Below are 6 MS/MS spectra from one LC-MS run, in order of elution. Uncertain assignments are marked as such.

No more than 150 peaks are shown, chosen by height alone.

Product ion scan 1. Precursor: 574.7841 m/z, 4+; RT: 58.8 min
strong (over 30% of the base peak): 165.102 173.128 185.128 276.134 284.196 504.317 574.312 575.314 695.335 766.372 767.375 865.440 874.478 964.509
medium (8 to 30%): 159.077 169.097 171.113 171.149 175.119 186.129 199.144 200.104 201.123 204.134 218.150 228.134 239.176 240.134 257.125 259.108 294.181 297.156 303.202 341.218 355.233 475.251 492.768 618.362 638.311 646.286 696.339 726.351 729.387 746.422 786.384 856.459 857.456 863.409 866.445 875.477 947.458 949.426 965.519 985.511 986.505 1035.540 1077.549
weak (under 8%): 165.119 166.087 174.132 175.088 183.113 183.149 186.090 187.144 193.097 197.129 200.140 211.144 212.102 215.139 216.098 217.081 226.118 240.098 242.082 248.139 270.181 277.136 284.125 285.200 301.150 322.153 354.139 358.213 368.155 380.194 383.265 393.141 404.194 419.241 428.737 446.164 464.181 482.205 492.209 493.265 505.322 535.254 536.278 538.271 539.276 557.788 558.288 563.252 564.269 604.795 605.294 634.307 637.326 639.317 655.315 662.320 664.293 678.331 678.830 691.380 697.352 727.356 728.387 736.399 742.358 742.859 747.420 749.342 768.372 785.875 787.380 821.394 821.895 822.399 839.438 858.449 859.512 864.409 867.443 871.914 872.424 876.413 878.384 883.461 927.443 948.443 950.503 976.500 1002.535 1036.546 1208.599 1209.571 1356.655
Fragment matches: {"218.150": "y2+", "655.315": "y5+", "726.351": "y6+", "863.409": "y7+", "976.500": "y8+", "1077.549": "y9+", "1208.599": "y10+", "604.795": "y10++", "678.331": "y11++", "742.358": "y13++", "871.914": "y16++", "159.077": "b2+", "785.875": "b16++", "821.394": "b17++", "200.140": "y2-H2O+", "201.123": "y2-NH3+", "927.443": "y17-NH3++", "240.134": "b3-H2O+", "536.278": "b6-H2O+", "637.326": "b7-H2O+", "638.311": "b7-NH3+", "605.294": "y10++ isotope", "639.317": "b7-NH3+ isotope", "678.830": "y11++ isotope", "727.356": "y6+ isotope", "742.859": "y13++ isotope", "786.384": "b16++ isotope", "821.895": "b17++ isotope", "822.399": "b17++ 2nd isotope", "864.409": "y7+ isotope"}
ID: GTVPAQTASGAFMTLHAH(+57.02)QDAK [long shot]

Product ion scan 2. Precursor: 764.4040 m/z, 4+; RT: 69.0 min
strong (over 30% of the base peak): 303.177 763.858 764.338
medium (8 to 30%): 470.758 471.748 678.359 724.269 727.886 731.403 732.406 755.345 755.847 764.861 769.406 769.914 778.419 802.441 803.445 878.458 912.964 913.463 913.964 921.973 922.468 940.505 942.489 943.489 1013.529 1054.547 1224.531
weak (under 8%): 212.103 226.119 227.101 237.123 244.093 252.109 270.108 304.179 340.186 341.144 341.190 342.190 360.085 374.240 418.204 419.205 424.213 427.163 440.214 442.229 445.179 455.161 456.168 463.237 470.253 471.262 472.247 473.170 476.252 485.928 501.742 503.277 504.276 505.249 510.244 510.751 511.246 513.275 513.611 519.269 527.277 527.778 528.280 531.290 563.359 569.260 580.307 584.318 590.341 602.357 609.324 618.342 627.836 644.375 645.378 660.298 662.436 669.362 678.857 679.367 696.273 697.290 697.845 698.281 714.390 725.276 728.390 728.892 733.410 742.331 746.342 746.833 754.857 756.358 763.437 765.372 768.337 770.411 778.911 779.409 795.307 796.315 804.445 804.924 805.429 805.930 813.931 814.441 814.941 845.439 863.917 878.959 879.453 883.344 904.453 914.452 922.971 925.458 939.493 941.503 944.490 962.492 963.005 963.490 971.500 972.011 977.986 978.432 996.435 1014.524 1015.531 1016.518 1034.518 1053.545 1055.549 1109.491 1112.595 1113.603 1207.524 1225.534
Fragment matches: {"374.240": "y3+", "503.277": "y4+", "602.357": "y5+", "731.403": "y6+", "845.439": "y7+", "942.489": "y8+", "471.748": "y8++", "1013.529": "y9+", "1112.595": "y10+", "914.452": "y25+++", "563.359": "b5+", "662.436": "b6+", "678.359": "b12++", "727.886": "b13++", "778.419": "b14++", "519.269": "b14+++", "813.931": "b15++", "878.458": "b16++", "921.973": "b17++", "971.500": "b18++", "925.458": "y8-NH3+", "463.237": "y8-NH3++", "669.362": "b12-H2O++", "769.406": "b14-H2O++", "804.924": "b15-H2O++", "912.964": "b17-H2O++", "962.492": "b18-H2O++", "341.144": "int(PNE)", "440.214": "int(PNEV)", "569.260": "int(PNEVE)", "472.247": "y8++ isotope", "504.276": "y4+ isotope", "678.857": "b12++ isotope", "728.390": "b13++ isotope", "728.892": "b13++ 2nd isotope", "732.406": "y6+ isotope", "733.410": "y6+ 2nd isotope", "769.914": "b14-H2O++ isotope", "770.411": "b14-H2O++ 2nd isotope", "805.429": "b15-H2O++ isotope", "805.930": "b15-H2O++ 2nd isotope", "878.959": "b16++ isotope", "879.453": "b16++ 2nd isotope", "913.463": "b17-H2O++ isotope", "913.964": "b17-H2O++ 2nd isotope", "922.468": "b17++ isotope", "922.971": "b17++ 2nd isotope", "943.489": "y8+ isotope", "944.490": "y8+ 2nd isotope", "1014.524": "y9+ isotope", "1015.531": "y9+ 2nd isotope", "1113.603": "y10+ isotope"}
ID: KLAHIVPNHETDVTAESVVAPNEVEQVK via the M+1 peak [near certain]
Molecular formula: C133H217N37O45
Theoretical neutral mass: 3052.5829 Da
Cleavages seen: 17 of 27
Protein's organism: Cupriavidus metallidurans

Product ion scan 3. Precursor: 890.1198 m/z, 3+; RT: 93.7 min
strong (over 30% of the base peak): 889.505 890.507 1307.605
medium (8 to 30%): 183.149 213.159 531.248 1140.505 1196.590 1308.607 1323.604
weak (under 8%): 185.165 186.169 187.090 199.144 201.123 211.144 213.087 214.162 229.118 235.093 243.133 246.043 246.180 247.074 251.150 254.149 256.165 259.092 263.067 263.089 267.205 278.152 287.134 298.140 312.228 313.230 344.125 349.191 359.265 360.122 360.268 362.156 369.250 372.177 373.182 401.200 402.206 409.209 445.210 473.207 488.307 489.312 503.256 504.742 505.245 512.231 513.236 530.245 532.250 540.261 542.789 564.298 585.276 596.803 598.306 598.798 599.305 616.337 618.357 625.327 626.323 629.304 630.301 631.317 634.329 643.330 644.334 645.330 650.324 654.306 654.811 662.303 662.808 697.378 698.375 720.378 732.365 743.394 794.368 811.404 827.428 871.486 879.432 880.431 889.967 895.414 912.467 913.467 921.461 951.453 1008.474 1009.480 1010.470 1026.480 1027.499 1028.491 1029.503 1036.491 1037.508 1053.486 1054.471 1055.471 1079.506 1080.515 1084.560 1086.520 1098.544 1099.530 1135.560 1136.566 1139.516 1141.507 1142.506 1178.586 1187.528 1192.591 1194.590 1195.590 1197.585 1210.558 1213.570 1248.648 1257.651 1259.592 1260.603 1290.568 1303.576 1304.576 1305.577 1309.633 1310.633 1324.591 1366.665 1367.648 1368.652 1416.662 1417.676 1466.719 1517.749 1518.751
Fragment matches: {"564.298": "y5+", "720.378": "y7+", "921.461": "y9+", "1036.491": "y10+", "1135.560": "y11+", "1248.648": "y12+", "1178.586": "y23++", "650.324": "b7+", "880.431": "b9+", "951.453": "b10+", "1008.474": "b11+", "504.742": "b11++", "1079.506": "b12+", "540.261": "b12++", "1192.591": "b13+", "596.803": "b13++", "1307.605": "b14+", "654.306": "b14++", "531.248": "b12-H2O++", "505.245": "b11++ isotope", "654.811": "b14++ isotope", "1009.480": "b11+ isotope", "1080.515": "b12+ isotope", "1136.566": "y11+ isotope", "1308.607": "b14+ isotope"}
ID: AAVAHAETEAGAIDILVN(+0.98)NSGVSTTQK [likely]

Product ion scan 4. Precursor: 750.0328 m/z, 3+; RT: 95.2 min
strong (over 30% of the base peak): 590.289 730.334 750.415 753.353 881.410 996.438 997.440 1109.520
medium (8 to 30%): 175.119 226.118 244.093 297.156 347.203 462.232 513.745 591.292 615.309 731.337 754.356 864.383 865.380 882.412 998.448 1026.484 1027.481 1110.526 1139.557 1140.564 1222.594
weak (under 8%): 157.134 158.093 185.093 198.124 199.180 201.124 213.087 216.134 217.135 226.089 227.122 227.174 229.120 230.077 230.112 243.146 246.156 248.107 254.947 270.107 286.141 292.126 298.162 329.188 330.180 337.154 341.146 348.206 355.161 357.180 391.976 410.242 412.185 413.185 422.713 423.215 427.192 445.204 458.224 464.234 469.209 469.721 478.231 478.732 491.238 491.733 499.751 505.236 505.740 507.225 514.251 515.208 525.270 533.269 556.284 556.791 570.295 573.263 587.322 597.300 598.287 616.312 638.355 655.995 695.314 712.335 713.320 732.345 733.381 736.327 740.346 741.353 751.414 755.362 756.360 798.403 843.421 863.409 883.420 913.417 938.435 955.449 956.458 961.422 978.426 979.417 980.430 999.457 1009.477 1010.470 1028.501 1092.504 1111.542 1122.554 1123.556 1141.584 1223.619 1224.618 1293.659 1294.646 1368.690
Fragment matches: {"175.119": "y1+", "246.156": "y2+", "347.203": "y3+", "462.232": "y4+", "533.269": "y5+", "590.289": "y6+", "753.353": "y7+", "881.410": "y8+", "996.438": "y9+", "1109.520": "y10+", "1222.594": "y11+", "1293.659": "y12+", "216.134": "b2+", "330.180": "b3+", "445.204": "b4+", "615.309": "b6+", "730.334": "b7+", "955.449": "b9+", "478.231": "b9++", "1026.484": "b10+", "513.745": "b10++", "1139.557": "b11+", "570.295": "b11++", "158.093": "y1-NH3+", "329.188": "y3-H2O+", "573.263": "y6-NH3+", "736.327": "y7-NH3+", "863.409": "y8-H2O+", "864.383": "y8-NH3+", "978.426": "y9-H2O+", "979.417": "y9-NH3+", "1092.504": "y10-NH3+", "198.124": "b2-H2O+", "427.192": "b4-H2O+", "597.300": "b6-H2O+", "598.287": "b6-NH3+", "712.335": "b7-H2O+", "469.721": "b9-NH3++", "505.236": "b10-NH3++", "1122.554": "b11-NH3+", "185.093": "int(DP-CO)", "199.180": "int(LI-CO)", "201.124": "int(ID-CO)", "213.087": "int(DP)", "226.118": "int(PQ)", "227.174": "int(LI)", "229.120": "int(ID)", "230.077": "int(NN(+0.98))", "243.146": "int(KN)", "244.093": "int(DQ)", "286.141": "int(N(+0.98)GI)", "292.126": "int(QY)", "297.156": "int(PQA)", "341.146": "int(DPQ)", "410.242": "int(PQAL)", "412.185": "int(DPQA)", "638.355": "int(PQALID)", "217.135": "b2+ isotope", "227.122": "int(PQ) isotope", "298.162": "int(PQA) isotope", "348.206": "y3+ isotope", "413.185": "int(DPQA) isotope", "478.732": "b9++ isotope", "505.740": "b10-NH3++ isotope", "514.251": "b10++ isotope", "591.292": "y6+ isotope", "616.312": "b6+ isotope", "731.337": "b7+ isotope", "732.345": "b7+ 2nd isotope", "754.356": "y7+ isotope", "755.362": "y7+ 2nd isotope", "865.380": "y8-NH3+ isotope", "882.412": "y8+ isotope", "883.420": "y8+ 2nd isotope", "956.458": "b9+ isotope", "997.440": "y9+ isotope", "998.448": "y9+ 2nd isotope", "999.457": "y9+ 3rd isotope", "1027.481": "b10+ isotope", "1110.526": "y10+ isotope", "1123.556": "b11-NH3+ isotope", "1140.564": "b11+ isotope"}
ID: SKNN(+0.98)GIDPQALIDQYGADTAR [very likely]; or SKN(+0.98)NGIDPQALIDQYGADTAR [long shot]
Molecular formula: C94H150N28O36
Theoretical neutral mass: 2247.0768 Da
Mass error: -0.1 ppm
Cleavages seen: 17 of 20
Protein's organism: Cupriavidus metallidurans

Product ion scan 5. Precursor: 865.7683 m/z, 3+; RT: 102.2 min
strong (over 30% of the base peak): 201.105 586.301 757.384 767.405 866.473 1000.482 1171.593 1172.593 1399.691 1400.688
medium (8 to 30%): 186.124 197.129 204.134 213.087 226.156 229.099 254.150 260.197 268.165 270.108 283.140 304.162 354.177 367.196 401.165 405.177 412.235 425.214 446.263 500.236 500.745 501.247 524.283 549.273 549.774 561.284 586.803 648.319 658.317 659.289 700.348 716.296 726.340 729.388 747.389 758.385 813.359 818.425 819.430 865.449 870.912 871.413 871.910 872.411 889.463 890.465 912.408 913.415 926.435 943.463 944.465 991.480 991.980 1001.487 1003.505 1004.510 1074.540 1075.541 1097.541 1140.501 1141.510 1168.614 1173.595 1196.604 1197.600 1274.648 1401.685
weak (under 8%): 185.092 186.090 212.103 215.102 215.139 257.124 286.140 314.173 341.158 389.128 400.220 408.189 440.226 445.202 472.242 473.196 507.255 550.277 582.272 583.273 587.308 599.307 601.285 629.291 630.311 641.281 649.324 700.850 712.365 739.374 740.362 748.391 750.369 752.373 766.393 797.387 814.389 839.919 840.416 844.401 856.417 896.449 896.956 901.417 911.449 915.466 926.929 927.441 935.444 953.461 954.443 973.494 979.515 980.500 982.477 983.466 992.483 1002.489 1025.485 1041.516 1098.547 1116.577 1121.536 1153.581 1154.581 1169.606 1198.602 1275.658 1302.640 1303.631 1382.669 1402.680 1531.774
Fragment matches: {"260.197": "y2+", "446.263": "y4+", "561.284": "y5+", "648.319": "y6+", "747.389": "y7+", "818.425": "y8+", "889.463": "y9+", "1003.505": "y10+", "1074.540": "y11+", "1171.593": "y12+", "586.301": "y12++", "1302.640": "y13+", "1399.691": "y14+", "700.348": "y14++", "1041.516": "y21++", "400.220": "b3+", "658.317": "b7+", "757.384": "b8+", "943.463": "b9+", "1000.482": "b10+", "500.745": "b10++", "1097.541": "b11+", "549.273": "b11++", "1196.604": "b12+", "630.311": "y6-H2O+", "1153.581": "y12-H2O+", "1382.669": "y14-NH3+", "911.449": "y18-NH3++", "268.165": "b2-H2O+", "641.281": "b7-NH3+", "739.374": "b8-H2O+", "740.362": "b8-NH3+", "926.435": "b9-NH3+", "982.477": "b10-H2O+", "983.466": "b10-NH3+", "752.373": "b15-H2O++", "729.388": "a8+", "915.466": "a9+", "1168.614": "a12+", "197.129": "int(PV)", "201.105": "int(PM-CO)", "229.099": "int(PM)", "254.150": "int(GPV)", "257.124": "int(ANA)", "283.140": "int(PAN)", "341.158": "int(WGP)", "354.177": "int(PANA)", "389.128": "int(SDAD)", "425.214": "int(PANAA)", "440.226": "int(VWGP)", "524.283": "int(PANAAV)", "582.272": "int(PMPANA)", "501.247": "b10++ isotope", "549.774": "b11++ isotope", "550.277": "b11++ 2nd isotope", "583.273": "int(PMPANA) isotope", "586.803": "y12++ isotope", "587.308": "y12++ 2nd isotope", "649.324": "y6+ isotope", "700.850": "y14++ isotope", "748.391": "y7+ isotope", "758.385": "b8+ isotope", "819.430": "y8+ isotope", "890.465": "y9+ isotope", "927.441": "b9-NH3+ isotope", "944.465": "b9+ isotope", "1001.487": "b10+ isotope", "1002.489": "b10+ 2nd isotope", "1004.510": "y10+ isotope", "1075.541": "y11+ isotope", "1098.547": "b11+ isotope", "1154.581": "y12-H2O+ isotope", "1172.593": "y12+ isotope", "1173.595": "y12+ 2nd isotope", "1197.600": "b12+ isotope", "1198.602": "b12+ 2nd isotope", "1400.688": "y14+ isotope", "1401.685": "y14+ 2nd isotope", "1402.680": "y14+ 3rd isotope"}
ID: VK(+58.01)NGGSGVWGPVPMPANAAVSDADLK [likely]

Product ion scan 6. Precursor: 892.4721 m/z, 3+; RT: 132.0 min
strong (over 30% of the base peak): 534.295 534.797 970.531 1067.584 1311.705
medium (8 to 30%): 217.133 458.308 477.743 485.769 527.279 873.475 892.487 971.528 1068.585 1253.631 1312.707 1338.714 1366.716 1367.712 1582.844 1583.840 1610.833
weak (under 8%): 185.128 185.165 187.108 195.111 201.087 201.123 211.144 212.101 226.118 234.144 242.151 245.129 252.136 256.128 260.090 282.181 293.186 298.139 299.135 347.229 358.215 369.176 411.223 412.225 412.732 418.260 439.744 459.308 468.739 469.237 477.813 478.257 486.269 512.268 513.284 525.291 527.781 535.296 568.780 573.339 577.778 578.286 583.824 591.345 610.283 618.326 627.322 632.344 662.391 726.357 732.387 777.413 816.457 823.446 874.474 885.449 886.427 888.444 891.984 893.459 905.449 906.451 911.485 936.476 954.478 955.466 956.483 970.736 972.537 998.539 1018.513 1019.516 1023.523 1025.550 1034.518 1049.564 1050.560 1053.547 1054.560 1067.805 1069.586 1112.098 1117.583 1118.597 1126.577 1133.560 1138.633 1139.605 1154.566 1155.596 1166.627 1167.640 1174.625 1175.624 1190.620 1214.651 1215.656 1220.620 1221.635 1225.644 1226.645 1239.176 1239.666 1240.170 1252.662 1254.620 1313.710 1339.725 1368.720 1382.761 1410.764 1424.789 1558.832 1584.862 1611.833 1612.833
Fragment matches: {"234.144": "y2+", "347.229": "y3+", "591.345": "y5+", "662.391": "y6+", "777.413": "y7+", "1034.518": "y9+", "1220.620": "y11+", "1558.832": "y15+", "905.449": "b8+", "1018.513": "b9+", "1117.583": "b10+", "1174.625": "b11+", "573.339": "y5-H2O+", "888.444": "y8-NH3+", "1253.631": "b12-H2O+", "627.322": "b12-H2O++", "906.451": "b8+ isotope", "1019.516": "b9+ isotope", "1175.624": "b11+ isotope"}
ID: SKDPSQYVIVGPALSVEQN(+0.98)ALMLSK [very likely]
Molecular formula: C118H195N29O39S
Theoretical neutral mass: 2674.3888 Da
Mass error: +2.1 ppm
Cleavages seen: 11 of 24
Protein's organism: Cupriavidus metallidurans

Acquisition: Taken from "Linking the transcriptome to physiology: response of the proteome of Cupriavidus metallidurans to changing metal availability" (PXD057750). Sample from Cupriavidus metallidurans CH34. Sample conditions: medium: Tris-buffered mineral salt medium with sodium gluconate. Enzymatic digestion was performed using trypsin. Precursors were fragmented using HCD; instrument: Orbitrap Exploris 480.